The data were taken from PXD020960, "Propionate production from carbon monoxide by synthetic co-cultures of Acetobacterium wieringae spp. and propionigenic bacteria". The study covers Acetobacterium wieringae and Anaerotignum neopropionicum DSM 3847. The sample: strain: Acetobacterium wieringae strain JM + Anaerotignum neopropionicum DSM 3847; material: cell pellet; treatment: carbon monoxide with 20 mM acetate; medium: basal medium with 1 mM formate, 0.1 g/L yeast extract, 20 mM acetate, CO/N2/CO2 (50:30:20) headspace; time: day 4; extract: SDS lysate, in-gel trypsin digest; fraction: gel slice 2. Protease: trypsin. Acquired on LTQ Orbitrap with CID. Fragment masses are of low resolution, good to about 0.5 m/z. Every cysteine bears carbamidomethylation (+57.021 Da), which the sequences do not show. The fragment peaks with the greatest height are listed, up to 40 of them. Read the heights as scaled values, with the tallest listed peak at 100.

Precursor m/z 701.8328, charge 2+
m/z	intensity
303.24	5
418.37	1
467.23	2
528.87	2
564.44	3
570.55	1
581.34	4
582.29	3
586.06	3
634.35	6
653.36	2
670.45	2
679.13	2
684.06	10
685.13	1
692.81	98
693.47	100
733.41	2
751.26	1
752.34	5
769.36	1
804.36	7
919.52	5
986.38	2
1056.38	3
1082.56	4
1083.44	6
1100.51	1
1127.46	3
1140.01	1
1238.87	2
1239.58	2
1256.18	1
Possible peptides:
1. QFAHDAVSEDGVK (confidence 0.99)
Chemical formula: C60H91N17O22
Calculated mass: 1401.6525 Da
Intensity explained: 54%
Bond coverage: 6 of 12
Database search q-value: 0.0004
Cleavage: one end was not made by the enzyme
Marked peaks: p-H2O(2+) (692.81) | y8 (804.36) | b10-NH3 (1083.44) | y6 (634.35) | b7-NH3 (752.34) | y9 (919.52) | y3 (303.24) | b10-H2O (1082.56) | b5-H2O (581.34) | y11 (1127.46) | y10 (1056.38) | y11(2+) (564.44) | b4-NH3 (467.23) | b12-NH3 (1239.58) | b10 (1100.51) | b7 (769.36)